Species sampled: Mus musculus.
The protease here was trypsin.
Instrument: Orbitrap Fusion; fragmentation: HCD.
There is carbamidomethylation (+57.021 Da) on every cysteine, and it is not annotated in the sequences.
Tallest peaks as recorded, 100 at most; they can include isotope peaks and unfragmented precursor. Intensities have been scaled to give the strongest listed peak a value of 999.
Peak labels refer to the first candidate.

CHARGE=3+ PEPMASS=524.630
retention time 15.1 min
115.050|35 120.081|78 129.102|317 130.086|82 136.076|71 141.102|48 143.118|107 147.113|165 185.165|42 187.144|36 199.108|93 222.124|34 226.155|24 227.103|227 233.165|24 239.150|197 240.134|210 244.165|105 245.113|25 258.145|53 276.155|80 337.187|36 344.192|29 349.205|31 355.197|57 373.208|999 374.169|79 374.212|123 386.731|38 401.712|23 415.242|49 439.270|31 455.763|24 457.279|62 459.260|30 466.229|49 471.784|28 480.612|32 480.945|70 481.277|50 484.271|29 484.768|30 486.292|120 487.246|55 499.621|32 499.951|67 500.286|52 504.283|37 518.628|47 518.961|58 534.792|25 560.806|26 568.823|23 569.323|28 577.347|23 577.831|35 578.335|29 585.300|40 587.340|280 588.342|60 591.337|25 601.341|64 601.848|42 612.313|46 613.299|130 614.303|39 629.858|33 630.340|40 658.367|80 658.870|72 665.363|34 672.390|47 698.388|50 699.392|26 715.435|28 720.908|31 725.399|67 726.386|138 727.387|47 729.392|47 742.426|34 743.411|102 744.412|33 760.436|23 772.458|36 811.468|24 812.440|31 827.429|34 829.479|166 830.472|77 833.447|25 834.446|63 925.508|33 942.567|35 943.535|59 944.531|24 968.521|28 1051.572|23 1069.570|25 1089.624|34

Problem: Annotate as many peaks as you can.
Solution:
| m/z | ion |
|---|---|
| 147.113 | y1 |
| 276.155 | y2 |
| 373.208 | y3 |
| 486.292 | y4 |
| 587.340 | y5 |
| 829.479 | y6 |
| 415.242 | y6++ |
| 942.567 | y7 |
| 471.784 | y7++ |
| 1089.624 | y8 |
| 658.367 | y10++ |
| 743.411 | b6 |
| 129.102 | y1-H2O |
| 130.086 | y1-NH3 |
| 258.145 | y2-H2O |
| 355.197 | y3-H2O |
| 811.468 | y6-H2O |
| 239.150 | b2-H2O |
| 240.134 | b2-NH3 |
| 120.081 | b2-H2O++ |
| 337.187 | b3-NH3 |
| 466.229 | b4-NH3 |
| 612.313 | b5-H2O |
| 613.299 | b5-NH3 |
| 725.399 | b6-H2O |
| 726.386 | b6-NH3 |
| 968.521 | b7-NH3 |
| 484.271 | b7-H2O++ |
| 484.768 | b7-NH3++ |
| 1069.570 | b8-NH3 |
| 534.792 | b8-H2O++ |
| 591.337 | b9-H2O++ |
| 518.628 | p-H2O+++ |
| 199.108 | int. PE-CO |
| 226.155 | int. KP |
| 227.103 | int. PE |
| 344.192 | int. K(gg)T |
| 374.169 | int. PEF |
| 457.279 | int. LK(gg)T |
| 729.392 | int. PEFLK(gg) |
| 374.212 | y3 M+1 |
| 518.961 | p-H2O+++ M+1 |
| 588.342 | y5 M+1 |
| 614.303 | b5-NH3 M+1 |
| 658.870 | y10++ M+1 |
| 727.387 | b6-NH3 M+1 |
| 744.412 | b6 M+1 |

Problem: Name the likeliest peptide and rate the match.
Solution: QKPEFLK(gg)TIPEK (99%)

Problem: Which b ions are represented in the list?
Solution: b6.

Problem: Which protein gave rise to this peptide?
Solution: Glutathione S-transferase Mu 1 (Gstm1, P10649), residues 123 to 134.

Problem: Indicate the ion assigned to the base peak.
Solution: Peak m/z 373.208 -> y3: the last 3 residues (PEK), charge 1+.

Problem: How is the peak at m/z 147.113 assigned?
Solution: The identity of the m/z 147.113 peak is y1: the last residue (K), charge 1+.